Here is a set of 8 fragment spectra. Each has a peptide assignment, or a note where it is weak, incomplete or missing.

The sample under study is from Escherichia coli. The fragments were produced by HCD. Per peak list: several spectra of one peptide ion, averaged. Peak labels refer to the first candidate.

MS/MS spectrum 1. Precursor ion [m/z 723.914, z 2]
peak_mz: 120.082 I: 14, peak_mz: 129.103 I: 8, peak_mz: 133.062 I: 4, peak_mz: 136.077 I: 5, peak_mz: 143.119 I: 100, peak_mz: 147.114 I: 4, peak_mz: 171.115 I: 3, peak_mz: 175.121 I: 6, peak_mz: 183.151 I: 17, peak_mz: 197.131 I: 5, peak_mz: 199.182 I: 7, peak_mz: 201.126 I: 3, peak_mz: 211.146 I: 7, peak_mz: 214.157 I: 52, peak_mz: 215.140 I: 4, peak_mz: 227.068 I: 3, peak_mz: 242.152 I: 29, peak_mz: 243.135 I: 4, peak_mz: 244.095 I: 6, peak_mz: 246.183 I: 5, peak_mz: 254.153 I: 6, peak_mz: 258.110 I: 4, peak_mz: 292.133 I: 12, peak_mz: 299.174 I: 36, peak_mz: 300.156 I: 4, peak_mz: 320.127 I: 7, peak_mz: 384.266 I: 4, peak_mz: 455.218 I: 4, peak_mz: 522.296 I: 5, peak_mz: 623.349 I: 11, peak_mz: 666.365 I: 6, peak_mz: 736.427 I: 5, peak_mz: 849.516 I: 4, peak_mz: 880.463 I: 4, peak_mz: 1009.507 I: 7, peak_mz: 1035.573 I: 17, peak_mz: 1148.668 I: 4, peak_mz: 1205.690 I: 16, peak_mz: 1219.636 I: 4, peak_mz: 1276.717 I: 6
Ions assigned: y1+ (147.114), y2+ (246.183), y4+ (522.296), y5+ (623.349), y6+ (736.427), y7+ (849.516), y9+ (1035.573), y10+ (1148.668), y11+ (1205.690), y12+ (1276.717), b1+ (171.115), b2+ (242.152), b3+ (299.174), y1-H2O+ (129.103), a1+ (143.119), a2+ (214.157), int(IT-H2O) (197.131), int(IT) (215.140), int(EL) (243.135), int(IGE) (300.156), Imm-F (120.082)
Possible identities:
1. [+57.0215]-LAGIGELITFEVK - high
Theoretical neutral mass: 1445.8130 Da
Organism: Escherichia coli

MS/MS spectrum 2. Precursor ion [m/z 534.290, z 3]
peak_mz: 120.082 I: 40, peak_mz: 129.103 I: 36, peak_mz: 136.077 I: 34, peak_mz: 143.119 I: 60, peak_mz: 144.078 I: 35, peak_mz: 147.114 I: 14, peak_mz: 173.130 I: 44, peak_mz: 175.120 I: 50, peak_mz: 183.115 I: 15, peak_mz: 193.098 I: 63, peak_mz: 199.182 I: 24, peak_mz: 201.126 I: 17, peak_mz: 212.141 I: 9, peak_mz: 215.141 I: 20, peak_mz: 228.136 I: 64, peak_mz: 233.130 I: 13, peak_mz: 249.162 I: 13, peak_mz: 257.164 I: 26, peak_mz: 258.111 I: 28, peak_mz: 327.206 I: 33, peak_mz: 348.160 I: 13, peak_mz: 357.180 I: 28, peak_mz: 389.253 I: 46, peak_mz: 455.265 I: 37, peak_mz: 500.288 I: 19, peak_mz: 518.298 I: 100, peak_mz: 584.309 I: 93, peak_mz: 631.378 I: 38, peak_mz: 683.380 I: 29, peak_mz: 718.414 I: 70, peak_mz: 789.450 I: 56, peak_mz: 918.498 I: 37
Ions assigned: y1+ (175.120), y3+ (389.253), y4+ (518.298), y5+ (631.378), y6+ (718.414), y7+ (789.450), y8+ (918.498), b2+ (228.136), b3+ (327.206), b4+ (455.265), b5+ (584.309), b6+ (683.380), y4-H2O+ (500.288), a1+ (143.119), int(SI-CO) (173.130), int(SI-H2O) (183.115), int(SI) (201.126), int(TL) (215.141), int(QE) (258.111), int(VQE) (357.180)
Possible identities:
1. [+57.0215]-LGVQEVEASIETLR - high
Theoretical neutral mass: 1599.8468 Da
Organism: Escherichia coli

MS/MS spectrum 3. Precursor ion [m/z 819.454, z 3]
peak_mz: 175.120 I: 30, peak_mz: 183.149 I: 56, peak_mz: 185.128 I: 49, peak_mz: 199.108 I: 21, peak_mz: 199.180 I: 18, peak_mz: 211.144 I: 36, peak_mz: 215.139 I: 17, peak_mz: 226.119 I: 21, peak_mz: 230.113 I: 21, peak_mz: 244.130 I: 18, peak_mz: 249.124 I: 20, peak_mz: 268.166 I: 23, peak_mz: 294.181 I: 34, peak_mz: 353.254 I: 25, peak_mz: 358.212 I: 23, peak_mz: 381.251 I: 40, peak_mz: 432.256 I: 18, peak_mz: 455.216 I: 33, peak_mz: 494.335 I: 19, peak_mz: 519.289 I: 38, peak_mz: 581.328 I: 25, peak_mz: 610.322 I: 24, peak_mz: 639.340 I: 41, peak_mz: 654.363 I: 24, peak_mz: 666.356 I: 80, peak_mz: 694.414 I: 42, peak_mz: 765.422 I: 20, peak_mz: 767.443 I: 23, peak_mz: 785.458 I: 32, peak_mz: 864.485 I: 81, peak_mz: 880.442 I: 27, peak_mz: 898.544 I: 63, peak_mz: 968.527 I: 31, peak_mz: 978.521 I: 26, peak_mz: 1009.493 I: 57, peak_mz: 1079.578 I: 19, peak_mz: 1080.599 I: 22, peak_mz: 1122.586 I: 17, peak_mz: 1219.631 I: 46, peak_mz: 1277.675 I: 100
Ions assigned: y2+ (294.181), y7+ (767.443), y8+ (864.485), y9+ (978.521), y10+ (1079.578), y12+ (1277.675), y12++ (639.340), b2+ (185.128), b6+ (581.328), b7+ (694.414), b11+ (1080.599), y15-NH3++ (765.422), int(PI-CO) (183.149), int(PT) (199.108), int(PI) (211.144), int(PIG) (268.166), int(PIGI) (381.251), int(PIGII) (494.335)
Possible identities:
1. IAEPIGIICGIVPTTNPTSTAIFK - fairly high
Theoretical neutral mass: 2455.3396 Da
Organism: Escherichia coli

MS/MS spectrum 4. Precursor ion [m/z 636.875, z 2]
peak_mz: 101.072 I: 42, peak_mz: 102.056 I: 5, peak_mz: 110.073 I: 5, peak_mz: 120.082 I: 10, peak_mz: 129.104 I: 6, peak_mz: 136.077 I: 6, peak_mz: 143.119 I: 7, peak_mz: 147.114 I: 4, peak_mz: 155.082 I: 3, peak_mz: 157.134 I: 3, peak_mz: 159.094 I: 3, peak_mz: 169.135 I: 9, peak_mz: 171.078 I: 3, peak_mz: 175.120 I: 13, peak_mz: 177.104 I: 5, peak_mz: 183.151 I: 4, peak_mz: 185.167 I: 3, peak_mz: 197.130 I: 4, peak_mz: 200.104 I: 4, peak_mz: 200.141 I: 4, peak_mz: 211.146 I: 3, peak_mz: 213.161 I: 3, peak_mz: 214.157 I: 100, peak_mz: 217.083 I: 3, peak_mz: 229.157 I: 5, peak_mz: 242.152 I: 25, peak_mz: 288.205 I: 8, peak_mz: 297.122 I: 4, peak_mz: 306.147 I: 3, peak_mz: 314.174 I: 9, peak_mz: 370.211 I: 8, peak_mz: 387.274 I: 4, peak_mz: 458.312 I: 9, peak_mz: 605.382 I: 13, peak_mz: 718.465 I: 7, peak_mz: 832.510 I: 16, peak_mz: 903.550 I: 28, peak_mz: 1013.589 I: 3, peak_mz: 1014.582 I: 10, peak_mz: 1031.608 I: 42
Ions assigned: y1+ (175.120), y2+ (288.205), y3+ (387.274), y4+ (458.312), y5+ (605.382), y6+ (718.465), y7+ (832.510), y8+ (903.550), y9+ (1031.608), b2+ (242.152), b3+ (370.211), y9-NH3+ (1014.582), a1+ (101.072), a2+ (214.157), int(VL-CO) (185.167), int(QA) (200.104), int(VL) (213.161), Imm-F (120.082)
Possible identities:
1. [+57.0215]-ALQANLFAVLR - high
Theoretical neutral mass: 1271.7350 Da
Organism: Escherichia coli

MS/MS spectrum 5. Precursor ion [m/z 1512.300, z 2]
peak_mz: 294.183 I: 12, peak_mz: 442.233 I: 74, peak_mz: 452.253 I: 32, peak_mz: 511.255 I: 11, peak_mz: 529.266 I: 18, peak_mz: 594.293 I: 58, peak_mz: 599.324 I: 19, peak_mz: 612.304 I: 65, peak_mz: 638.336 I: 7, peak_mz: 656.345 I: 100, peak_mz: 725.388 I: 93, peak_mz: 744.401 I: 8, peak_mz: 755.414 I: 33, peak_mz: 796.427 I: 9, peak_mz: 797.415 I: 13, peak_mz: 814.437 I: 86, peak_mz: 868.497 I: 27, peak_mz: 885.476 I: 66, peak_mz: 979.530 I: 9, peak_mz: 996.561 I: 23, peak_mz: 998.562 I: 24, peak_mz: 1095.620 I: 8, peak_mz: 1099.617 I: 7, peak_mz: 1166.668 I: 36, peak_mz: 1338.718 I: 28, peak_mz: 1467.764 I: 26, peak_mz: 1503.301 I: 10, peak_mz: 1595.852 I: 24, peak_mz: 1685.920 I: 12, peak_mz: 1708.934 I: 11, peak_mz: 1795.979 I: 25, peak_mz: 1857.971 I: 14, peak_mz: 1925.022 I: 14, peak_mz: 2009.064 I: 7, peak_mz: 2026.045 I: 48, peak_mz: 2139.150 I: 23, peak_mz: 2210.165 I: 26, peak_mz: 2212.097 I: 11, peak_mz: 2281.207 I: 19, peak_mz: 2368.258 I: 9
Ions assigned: y2+ (294.183), y4+ (452.253), y5+ (599.324), y6+ (656.345), y7+ (755.414), y8+ (868.497), y9+ (996.561), y10+ (1095.620), y11+ (1166.668), y13+ (1338.718), y14+ (1467.764), y15+ (1595.852), y16+ (1708.934), y17+ (1795.979), y18+ (1925.022), y19+ (2026.045), y20+ (2139.150), y21+ (2210.165), y22+ (2281.207), b4+ (442.233), b5+ (529.266), b8+ (814.437), b9+ (885.476), b10+ (998.562), b11+ (1099.617), b16+ (1685.920), b18+ (1857.971), b23+ (2368.258), y6-H2O+ (638.336), y9-NH3+ (979.530), b5-H2O+ (511.255), b6-H2O+ (612.304), b7-H2O+ (725.388), b8-H2O+ (796.427), p-H2O++ (1503.301)
Possible identities:
1. [+57.0215]-AALESTLAAITESLKEGDAVQLVGFGTFK - medium
2. AALE[+57.0215]STLAAITESLKEGDAVQLVGFGTFK - very low
Organism: Escherichia coli

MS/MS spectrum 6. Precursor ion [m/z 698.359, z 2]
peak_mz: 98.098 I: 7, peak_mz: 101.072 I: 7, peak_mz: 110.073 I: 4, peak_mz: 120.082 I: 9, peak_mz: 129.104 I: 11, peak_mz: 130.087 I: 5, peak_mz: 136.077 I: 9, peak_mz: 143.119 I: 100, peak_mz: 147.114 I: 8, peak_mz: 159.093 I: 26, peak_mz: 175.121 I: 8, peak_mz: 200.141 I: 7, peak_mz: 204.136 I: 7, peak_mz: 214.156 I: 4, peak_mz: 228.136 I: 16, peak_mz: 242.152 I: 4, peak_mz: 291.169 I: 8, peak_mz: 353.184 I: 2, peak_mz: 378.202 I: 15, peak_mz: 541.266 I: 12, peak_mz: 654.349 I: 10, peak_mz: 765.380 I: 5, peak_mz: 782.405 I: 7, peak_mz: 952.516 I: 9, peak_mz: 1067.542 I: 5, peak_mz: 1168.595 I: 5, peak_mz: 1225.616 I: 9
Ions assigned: y1+ (147.114), y2+ (204.136), y3+ (291.169), y4+ (378.202), y5+ (541.266), y6+ (654.349), y7+ (782.405), y9+ (952.516), y10+ (1067.542), y11+ (1168.595), y12+ (1225.616), b2+ (228.136), y1-H2O+ (129.104), y1-NH3+ (130.087), y7-NH3+ (765.380), a1+ (143.119), a2+ (200.141), int(LQ-CO) (214.156), int(LQ) (242.152), Imm-Q (101.072), Imm-Y (136.077)
Possible identities:
1. [+57.0215]-LGTDGLQLYSSGK - high
Theoretical neutral mass: 1394.7042 Da
Organism: Escherichia coli

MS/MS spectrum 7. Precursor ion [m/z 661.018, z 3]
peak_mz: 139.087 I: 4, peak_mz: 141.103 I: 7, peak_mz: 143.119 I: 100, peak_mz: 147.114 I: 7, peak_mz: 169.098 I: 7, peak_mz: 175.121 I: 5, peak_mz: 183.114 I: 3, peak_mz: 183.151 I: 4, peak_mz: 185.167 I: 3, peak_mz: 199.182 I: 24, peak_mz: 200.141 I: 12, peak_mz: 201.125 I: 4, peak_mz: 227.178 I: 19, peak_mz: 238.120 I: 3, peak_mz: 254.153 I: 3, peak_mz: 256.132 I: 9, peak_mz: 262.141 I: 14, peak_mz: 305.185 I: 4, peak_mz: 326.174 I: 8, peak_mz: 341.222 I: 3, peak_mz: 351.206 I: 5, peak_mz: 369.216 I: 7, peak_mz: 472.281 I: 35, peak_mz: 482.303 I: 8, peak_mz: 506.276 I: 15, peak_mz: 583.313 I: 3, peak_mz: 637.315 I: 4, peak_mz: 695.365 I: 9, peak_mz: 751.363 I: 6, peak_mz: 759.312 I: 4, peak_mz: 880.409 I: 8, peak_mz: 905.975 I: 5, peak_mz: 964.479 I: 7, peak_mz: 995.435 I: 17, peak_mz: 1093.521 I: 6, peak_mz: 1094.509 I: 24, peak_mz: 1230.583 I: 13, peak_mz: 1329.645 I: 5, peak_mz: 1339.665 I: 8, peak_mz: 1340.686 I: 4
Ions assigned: y1+ (147.114), y2+ (262.141), y4+ (472.281), y8+ (964.479), y9+ (1093.521), y10+ (1230.583), y11+ (1329.645), y16++ (905.975), y5-NH3+ (583.313), a1+ (143.119), int(PA-CO) (141.103), int(PA) (169.098), int(SI-H2O) (183.114), int(IL-CO) (199.182), int(SI) (201.125), int(IL) (227.178), int(PAS-H2O) (238.120), int(PAS) (256.132), int(PLD) (326.174), int(PASI) (369.216), int(PASIL) (482.303)
Possible identities:
1. [+57.0215]-LPASILVHENSYQPLDK - fairly high
2. LPASILVH[+57.0215]ENSYQPLDK - very low
Theoretical neutral mass: 1980.0316 Da
Organism: Escherichia coli

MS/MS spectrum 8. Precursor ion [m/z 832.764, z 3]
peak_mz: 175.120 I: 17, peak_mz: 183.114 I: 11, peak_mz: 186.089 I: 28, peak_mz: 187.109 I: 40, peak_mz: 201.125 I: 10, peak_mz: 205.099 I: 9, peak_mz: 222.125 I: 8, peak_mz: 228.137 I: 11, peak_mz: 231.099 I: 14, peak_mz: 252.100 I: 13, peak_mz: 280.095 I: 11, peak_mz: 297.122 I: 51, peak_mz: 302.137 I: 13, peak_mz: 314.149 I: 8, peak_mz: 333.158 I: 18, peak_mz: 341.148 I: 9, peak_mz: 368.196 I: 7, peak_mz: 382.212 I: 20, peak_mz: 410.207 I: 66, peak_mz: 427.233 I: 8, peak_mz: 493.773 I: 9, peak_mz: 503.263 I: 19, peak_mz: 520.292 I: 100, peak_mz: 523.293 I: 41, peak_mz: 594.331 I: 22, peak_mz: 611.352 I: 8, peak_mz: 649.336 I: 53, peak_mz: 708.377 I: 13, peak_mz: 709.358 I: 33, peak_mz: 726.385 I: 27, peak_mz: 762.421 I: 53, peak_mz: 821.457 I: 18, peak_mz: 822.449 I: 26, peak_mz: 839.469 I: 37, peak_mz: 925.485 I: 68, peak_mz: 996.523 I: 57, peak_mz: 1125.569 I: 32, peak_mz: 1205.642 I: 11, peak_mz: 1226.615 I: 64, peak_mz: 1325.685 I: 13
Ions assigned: y1+ (175.120), y4+ (520.292), y5+ (649.336), y6+ (762.421), y7+ (925.485), y8+ (996.523), y9+ (1125.569), y10+ (1226.615), y11+ (1325.685), b1+ (186.089), b2+ (314.149), b3+ (427.233), b5+ (611.352), b6+ (726.385), b7+ (839.469), y4-NH3+ (503.263), b2-NH3+ (297.122), b3-NH3+ (410.207), b4-NH3+ (523.293), b5-NH3+ (594.331), b6-H2O+ (708.377), b6-NH3+ (709.358), b7-H2O+ (821.457), b7-NH3+ (822.449), int(VT-H2O) (183.114), int(VT) (201.125), int(FG) (205.099), int(QV) (228.137), int(TE) (231.099), int(TEA) (302.137), int(FGQ) (333.158)
Possible identities:
1. [+57.0215]-QQILADLFGQVTEAYIEPTFR - high
Theoretical neutral mass: 2495.2696 Da
Organism: Escherichia coli